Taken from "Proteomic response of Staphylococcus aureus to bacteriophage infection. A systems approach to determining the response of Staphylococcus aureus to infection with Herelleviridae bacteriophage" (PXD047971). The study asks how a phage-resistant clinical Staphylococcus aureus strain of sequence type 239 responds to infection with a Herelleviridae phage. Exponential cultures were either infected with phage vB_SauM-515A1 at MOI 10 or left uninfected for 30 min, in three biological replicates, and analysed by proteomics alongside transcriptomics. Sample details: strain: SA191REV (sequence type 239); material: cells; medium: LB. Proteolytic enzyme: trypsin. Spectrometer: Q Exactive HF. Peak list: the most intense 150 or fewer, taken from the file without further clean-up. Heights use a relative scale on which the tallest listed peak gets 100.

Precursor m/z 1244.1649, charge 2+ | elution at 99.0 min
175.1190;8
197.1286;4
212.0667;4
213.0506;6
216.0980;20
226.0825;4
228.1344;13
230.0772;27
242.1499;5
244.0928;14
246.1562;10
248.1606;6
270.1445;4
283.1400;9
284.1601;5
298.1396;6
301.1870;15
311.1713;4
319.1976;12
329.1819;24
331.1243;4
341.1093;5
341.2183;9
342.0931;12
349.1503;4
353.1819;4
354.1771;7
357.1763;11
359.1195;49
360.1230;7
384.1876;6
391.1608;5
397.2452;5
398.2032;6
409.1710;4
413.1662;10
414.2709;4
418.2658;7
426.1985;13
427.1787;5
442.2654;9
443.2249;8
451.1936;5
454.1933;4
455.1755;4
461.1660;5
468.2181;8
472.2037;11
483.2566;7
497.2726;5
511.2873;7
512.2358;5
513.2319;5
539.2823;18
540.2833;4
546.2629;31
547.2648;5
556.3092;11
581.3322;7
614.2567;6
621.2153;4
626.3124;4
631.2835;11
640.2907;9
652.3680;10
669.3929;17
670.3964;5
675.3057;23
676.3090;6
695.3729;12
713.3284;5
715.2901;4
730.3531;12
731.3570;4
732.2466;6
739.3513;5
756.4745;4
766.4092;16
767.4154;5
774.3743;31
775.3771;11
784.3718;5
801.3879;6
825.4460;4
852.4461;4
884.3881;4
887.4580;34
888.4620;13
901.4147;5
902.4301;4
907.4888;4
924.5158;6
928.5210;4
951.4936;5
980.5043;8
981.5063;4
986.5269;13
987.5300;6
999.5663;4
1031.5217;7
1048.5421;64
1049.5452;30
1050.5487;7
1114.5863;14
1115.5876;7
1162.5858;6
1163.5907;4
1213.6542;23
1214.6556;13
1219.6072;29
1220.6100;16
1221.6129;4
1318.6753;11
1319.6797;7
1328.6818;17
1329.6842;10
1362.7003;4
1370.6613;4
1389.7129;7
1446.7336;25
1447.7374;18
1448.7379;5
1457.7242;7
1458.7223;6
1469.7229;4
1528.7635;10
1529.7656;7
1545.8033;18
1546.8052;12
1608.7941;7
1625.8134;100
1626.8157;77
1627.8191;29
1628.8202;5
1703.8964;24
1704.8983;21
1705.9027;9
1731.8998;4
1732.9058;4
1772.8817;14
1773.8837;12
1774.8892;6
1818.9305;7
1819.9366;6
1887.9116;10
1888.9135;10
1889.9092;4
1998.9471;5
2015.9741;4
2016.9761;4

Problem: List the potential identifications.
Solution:
1) SGAIINLSSVVGAVGNPGQANYVATK (very strong, 99%)

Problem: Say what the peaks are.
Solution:
216.10	b3
228.13	internal VGA
242.15	internal GAI
248.16	y2
283.14	internal PGQ
301.19	y3-H2O
311.17	b4-H2O
319.20	y3
329.18	b4
341.22	internal IIN
349.15	internal ANY
354.18	internal PGQA
414.27	a5
418.27	y4
442.27	b5
468.22	internal PGQAN
539.28	b6-NH3
540.28	b6-NH3+i
556.31	b6
581.33	y5
631.28	internal PGQANY
652.37	b7-NH3
669.39	b7
670.40	b7+i
695.37	y6
766.41	y7
767.42	y7+i
825.45	b9-H2O
924.52	b10-H2O
951.49	y9
1031.52	y10-NH3
1048.54	y10
1049.55	y10+i
1050.55	y10+2i
1162.59	y11
1163.59	y11+i
1219.61	y12
1220.61	y12+i
1221.61	y12+2i
1318.68	y13
1319.68	y13+i
1389.71	y14
1446.73	y15
1447.74	y15+i
1448.74	y15+2i
1528.76	y16-NH3
1529.77	y16-NH3+i
1545.80	y16
1546.81	y16+i
1703.90	b19-H2O
1704.90	b19-H2O+i
1705.90	b19-H2O+2i
1731.90	y18
1732.91	y18+i
1818.93	y19
1819.94	y19+i

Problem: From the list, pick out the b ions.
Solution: b3, b4, b5, b6 and b7.

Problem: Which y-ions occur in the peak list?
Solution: y2, y3, y4, y5, y6, y7, y9, y10, y11, y12, y13, y14, y15, y16, y18 and y19.

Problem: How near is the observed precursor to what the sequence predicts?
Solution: The m/z calculates to 1244.1637, so the error is +0.9 ppm.

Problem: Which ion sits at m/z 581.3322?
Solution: Ion y5 is the peak at m/z 581.3322: the last 5 residues (YVATK), charge 1+.